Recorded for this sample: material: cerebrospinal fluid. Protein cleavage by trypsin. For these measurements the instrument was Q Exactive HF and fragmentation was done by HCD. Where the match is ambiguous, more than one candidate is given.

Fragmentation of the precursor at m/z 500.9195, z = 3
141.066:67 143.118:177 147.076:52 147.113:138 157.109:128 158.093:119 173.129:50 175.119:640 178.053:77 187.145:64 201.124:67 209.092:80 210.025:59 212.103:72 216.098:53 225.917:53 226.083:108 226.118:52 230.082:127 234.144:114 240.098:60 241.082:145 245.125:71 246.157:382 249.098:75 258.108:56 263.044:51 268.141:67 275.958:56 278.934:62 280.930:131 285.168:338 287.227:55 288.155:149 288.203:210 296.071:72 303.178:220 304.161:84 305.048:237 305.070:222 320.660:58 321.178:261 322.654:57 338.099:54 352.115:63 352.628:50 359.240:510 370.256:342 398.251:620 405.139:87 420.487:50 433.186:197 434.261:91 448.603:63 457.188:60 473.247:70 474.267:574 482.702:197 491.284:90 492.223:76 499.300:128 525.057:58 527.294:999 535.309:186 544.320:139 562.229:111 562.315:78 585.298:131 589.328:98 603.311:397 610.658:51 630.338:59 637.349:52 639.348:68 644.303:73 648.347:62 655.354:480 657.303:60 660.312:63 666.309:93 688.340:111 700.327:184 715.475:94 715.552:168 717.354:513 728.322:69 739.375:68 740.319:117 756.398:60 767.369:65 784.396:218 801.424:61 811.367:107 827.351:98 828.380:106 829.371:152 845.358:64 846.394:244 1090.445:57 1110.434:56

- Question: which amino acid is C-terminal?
  The residue is arginine (R).

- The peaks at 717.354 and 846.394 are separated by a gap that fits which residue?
  The gap comes to 129.040. The residue that fits is glutamate (E), residue mass 129.043.

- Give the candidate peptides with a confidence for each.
  RQLEQENEDLAR (prob. 0.99)

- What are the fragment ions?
  527.294 -> b4+, 175.119 -> y1+, 398.251 -> b3+, 474.267 -> y4+, 717.354 -> y6+, 359.240 -> y3+, 655.354 -> b5+, 603.311 -> y5+, 246.157 -> y2+, 370.256 -> a3+, 285.168 -> b2+, 846.394 -> y7+, 784.396 -> b6+, 700.327 -> y6-NH3+, 829.371 -> y7-NH3+, 585.298 -> y5-H2O+, 157.109 -> y1-H2O+, 499.300 -> a4+, 158.093 -> y1-NH3+, 828.380 -> y7-H2O+, 268.141 -> b2-NH3+, 767.369 -> b6-NH3+, 240.098 -> internal EQ-H2O, 756.398 -> a6+, 258.108 -> internal EQ, 637.349 -> b5-H2O+